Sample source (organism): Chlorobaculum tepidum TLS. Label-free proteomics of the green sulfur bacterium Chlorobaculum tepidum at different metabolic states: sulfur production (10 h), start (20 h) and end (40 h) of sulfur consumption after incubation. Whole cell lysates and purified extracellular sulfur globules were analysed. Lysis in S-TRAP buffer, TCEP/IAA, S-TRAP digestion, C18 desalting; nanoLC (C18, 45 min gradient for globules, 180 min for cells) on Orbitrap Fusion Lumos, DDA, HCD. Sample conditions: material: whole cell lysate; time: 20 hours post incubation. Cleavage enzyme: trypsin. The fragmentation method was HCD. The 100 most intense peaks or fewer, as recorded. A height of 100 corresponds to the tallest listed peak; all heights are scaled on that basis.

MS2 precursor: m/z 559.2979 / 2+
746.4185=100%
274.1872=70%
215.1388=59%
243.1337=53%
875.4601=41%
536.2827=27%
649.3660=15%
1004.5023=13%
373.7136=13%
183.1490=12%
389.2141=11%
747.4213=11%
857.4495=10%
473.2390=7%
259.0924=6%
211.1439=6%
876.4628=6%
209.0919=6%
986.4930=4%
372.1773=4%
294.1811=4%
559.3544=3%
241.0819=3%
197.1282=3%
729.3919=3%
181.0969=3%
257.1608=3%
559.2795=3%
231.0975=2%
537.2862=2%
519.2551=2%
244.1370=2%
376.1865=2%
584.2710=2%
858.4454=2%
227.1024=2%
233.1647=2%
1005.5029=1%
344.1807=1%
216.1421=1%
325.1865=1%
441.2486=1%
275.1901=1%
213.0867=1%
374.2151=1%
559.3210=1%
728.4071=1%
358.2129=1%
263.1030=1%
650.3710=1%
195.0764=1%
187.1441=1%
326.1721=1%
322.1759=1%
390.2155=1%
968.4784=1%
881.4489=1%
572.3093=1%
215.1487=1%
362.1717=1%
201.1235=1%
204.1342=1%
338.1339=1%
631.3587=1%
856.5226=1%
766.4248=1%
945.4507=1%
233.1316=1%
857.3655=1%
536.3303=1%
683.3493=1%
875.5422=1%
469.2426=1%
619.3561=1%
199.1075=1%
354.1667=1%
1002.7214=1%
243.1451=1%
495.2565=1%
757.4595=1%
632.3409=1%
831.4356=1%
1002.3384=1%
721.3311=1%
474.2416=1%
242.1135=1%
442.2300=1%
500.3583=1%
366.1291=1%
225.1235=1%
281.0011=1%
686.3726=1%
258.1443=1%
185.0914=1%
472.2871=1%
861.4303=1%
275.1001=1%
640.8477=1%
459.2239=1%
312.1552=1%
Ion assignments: y2 274.1872 | y3 389.2141 | y4 536.2827 | y5 649.3660 | y5++ 325.1865 | y6 746.4185 | y6++ 373.7136 | y7 875.4601 | y8 1004.5023 | b2 243.1337 | b3 372.1773 | y2-NH3 257.1608 | y4-NH3 519.2551 | y5-H2O 631.3587 | y5-NH3 632.3409 | y6-H2O 728.4071 | y7-H2O 857.4495 | y8-H2O 986.4930 | b2-H2O 225.1235 | b3-H2O 354.1667 | a2 215.1388 | a3 344.1807 | PI-CO internal 183.1490 | EP-CO internal 199.1075 | EP-H2O internal 209.0919 | PI internal 211.1439 | EP internal 227.1024 | EE-CO internal 231.0975 | EE-H2O internal 241.0819 | EE internal 259.0924 | FD internal 263.1030 | PIF internal 358.2129 | FDV internal 362.1717 | IFD internal 376.1865 | PIFD internal 473.2390 | PIFDV internal 572.3093 | a2 iso1 216.1421 | b2 iso1 244.1370 | y2 iso1 275.1901 | y6++ iso1 374.2151 | y3 iso1 390.2155 | PIFD internal iso1 474.2416 | y4 iso1 537.2862 | y5 iso1 650.3710 | y6 iso1 747.4213 | y7-H2O iso1 858.4454 | y7 iso1 876.4628 | y8 iso1 1005.5029
Proposed peptide: LEEPIFDVR (secure)
Modifications: none
Calculated mass: 1116.5815 Da
Mass error: -0.2 ppm
Matched intensity: 91%
Cleavages seen: 7 of 8
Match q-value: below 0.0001
Source protein: Anti-anti-sigma factor, putative (CT0972, Q8KDS3)
Taxon: Chlorobaculum tepidum
Measured neutral mass: 1116.581 Da
Order taken from the database: V8-R9